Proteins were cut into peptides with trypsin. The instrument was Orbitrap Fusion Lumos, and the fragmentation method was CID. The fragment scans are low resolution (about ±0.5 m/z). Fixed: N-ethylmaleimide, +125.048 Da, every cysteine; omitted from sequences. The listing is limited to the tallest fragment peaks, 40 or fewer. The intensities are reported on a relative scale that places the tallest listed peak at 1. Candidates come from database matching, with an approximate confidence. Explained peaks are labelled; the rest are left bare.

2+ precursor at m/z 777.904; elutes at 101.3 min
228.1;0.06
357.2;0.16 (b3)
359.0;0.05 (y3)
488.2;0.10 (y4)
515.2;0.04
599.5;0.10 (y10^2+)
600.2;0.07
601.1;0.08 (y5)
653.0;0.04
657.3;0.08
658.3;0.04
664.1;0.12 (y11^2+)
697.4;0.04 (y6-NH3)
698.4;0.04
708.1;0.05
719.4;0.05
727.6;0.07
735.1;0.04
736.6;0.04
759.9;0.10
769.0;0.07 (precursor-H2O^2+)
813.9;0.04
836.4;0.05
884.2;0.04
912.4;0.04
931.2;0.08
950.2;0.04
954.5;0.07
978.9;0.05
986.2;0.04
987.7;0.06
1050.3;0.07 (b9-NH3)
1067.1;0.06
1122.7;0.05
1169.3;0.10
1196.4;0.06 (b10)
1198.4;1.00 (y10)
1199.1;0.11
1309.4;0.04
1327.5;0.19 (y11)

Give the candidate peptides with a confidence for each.
NLEPEEELLELAR
Estimated probability: 0.99